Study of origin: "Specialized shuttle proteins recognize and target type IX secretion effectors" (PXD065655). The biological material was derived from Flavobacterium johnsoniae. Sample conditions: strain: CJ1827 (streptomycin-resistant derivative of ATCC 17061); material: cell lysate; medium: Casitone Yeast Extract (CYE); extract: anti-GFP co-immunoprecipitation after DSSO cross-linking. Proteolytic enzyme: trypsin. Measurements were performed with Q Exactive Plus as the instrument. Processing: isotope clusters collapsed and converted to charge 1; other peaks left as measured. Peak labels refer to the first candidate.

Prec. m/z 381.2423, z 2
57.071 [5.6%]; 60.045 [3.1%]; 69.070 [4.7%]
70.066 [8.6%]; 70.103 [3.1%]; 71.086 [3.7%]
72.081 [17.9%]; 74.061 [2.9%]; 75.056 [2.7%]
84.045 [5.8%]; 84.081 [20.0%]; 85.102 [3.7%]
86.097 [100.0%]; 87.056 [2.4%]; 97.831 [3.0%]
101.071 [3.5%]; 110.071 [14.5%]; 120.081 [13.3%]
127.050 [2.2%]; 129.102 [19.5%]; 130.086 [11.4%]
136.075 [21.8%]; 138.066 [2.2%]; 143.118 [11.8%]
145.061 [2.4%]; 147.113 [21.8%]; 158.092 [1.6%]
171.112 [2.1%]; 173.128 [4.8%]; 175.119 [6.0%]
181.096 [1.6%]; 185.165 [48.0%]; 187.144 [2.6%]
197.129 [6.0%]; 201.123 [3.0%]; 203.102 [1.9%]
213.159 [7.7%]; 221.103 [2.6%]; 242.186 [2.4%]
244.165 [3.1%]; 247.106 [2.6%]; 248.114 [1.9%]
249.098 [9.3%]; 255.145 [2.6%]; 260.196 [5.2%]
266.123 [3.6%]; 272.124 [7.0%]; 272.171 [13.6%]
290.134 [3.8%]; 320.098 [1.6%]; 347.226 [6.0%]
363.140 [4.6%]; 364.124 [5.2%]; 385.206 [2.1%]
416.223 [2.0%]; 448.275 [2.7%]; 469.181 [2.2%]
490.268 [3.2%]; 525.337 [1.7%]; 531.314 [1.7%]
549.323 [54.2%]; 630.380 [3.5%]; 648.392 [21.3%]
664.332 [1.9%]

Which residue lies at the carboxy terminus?
Lysine, i.e. K.

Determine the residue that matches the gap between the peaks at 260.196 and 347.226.
For a gap of 87.030, the match is serine (S), with residue mass 87.032.

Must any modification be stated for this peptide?
No modifications to list.

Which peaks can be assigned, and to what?
imm. L/I: 86.097
y(5): 549.323
a(2): 185.165
y(1): 147.113
y(6): 648.392
imm. K-NH3: 84.081
y(1)-H2O: 129.102
imm. V: 72.081
y(1)-NH3: 130.086
b(2): 213.159
internal TTS-H2O: 272.124
y(3): 347.226
y(2): 260.196
internal VT-CO: 173.128
internal TTS: 290.134
y(6)-H2O: 630.380
imm. S: 60.045
internal VT: 201.123
imm. T: 74.061
y(4): 448.275
y(2)-H2O: 242.186
internal TT: 203.102
y(5)-H2O: 531.314

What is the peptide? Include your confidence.
1. IVTTSIK | almost certain, 99%

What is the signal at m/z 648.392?
The ion y(6) accounts for m/z 648.392: the last 6 residues (VTTSIK), charge 1+.

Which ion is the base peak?
The annotation at m/z 86.097 is imm. L/I, which stands for the immonium ion of leucine or isoleucine.

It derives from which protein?
Putative auto-transporter adhesin, head GIN domain (SAMN05444388_103180, A0A1M5KRB3), residues 43 to 49; the same sequence is also encoded elsewhere (other genes: 1).